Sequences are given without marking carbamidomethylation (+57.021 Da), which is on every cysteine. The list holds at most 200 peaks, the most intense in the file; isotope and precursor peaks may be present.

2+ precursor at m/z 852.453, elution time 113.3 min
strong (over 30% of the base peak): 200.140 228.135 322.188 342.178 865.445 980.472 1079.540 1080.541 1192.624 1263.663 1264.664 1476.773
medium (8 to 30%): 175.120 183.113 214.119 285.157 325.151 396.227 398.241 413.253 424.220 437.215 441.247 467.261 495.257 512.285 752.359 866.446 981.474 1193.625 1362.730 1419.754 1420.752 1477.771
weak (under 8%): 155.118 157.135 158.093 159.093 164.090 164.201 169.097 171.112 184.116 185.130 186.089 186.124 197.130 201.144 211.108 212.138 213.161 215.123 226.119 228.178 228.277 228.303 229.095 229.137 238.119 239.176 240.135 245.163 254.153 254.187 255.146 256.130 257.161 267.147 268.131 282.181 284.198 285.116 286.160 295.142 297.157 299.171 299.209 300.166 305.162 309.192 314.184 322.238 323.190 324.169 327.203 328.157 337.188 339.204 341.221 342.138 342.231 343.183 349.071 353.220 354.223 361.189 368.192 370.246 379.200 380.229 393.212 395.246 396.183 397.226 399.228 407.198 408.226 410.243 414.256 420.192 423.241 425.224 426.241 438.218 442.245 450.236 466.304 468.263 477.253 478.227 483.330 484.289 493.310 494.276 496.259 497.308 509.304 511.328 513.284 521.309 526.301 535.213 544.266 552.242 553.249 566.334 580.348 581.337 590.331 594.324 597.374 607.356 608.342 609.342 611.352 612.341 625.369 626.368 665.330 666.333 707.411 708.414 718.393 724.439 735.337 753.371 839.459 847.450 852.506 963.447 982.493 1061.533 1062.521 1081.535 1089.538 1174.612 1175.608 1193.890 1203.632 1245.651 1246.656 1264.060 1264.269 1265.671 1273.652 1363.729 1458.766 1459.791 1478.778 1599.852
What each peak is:
ion	m/z
int(AI-CO)	157.135
y1-NH3	158.093
int(LG)	171.112
y1	175.120
int(AI)	185.130
a2	200.140
a2 isotope	201.144
b2-NH3	211.108
int(IV)	213.161
int(GGV)	214.119
int(GGV) isotope	215.123
b2	228.135
a3	257.161
b3-H2O	267.147
b3-NH3	268.131
int(VAI)	284.198
b3	285.157
b3 isotope	286.160
y2-NH3	305.162
a4	314.184
y2	322.188
y2 isotope	323.190
b4-H2O	324.169
b4-NH3	325.151
int(LGGV)	327.203
int(GVAI)	341.221
b4	342.178
b4 isotope	343.183
int(AIVD)	399.228
a5	413.253
a5 isotope	414.256
y3-NH3	420.192
b5-H2O	423.241
b5-NH3	424.220
b5-NH3 isotope	425.224
y3	437.215
y3 isotope	438.218
b5	441.247
a6	484.289
b6-H2O	494.276
b6-NH3	495.257
b6-NH3 isotope	496.259
b6	512.285
b6 isotope	513.284
y4-NH3	535.213
y4	552.242
y4 isotope	553.249
a7	597.374
b7-H2O	607.356
b7-NH3	608.342
b7-NH3 isotope	609.342
b7	625.369
b7 isotope	626.368
y5	665.330
y5 isotope	666.333
b8-NH3	707.411
b8-NH3 isotope	708.414
b8	724.439
y6-NH3	735.337
y6	752.359
b9	839.459
y7	865.445
y7 isotope	866.446
y8-NH3	963.447
y8	980.472
y8 isotope	981.474
y9-H2O	1061.533
y9-NH3	1062.521
y9	1079.540
y9 isotope	1080.541
y9 2nd isotope	1081.535
y10-H2O	1174.612
y10-H2O isotope	1175.608
y10	1192.624
y10 isotope	1193.625
y11-H2O	1245.651
y11-H2O isotope	1246.656
y11	1263.663
y11 isotope	1264.664
y11 2nd isotope	1265.671
y12	1362.730
y12 isotope	1363.729
y13	1419.754
y13 isotope	1420.752
y14-H2O	1458.766
y14	1476.773
y14 isotope	1477.771
y14 2nd isotope	1478.778
Interpretation: NLGGVAIVDLSLDDFR
Estimated confidence: 99%
Modified residues: none
Elemental formula: C75H122N20O25
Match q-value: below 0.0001

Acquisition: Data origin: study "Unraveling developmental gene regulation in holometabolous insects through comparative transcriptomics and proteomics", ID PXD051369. The specimen is from Bombyx mori. Conditions of this sample: material: whole animal; time: pupa, day 3 post-pupation; stage: pupa. The protease used was trypsin. Which instrument and fragmentation? Orbitrap Exploris 480 and HCD.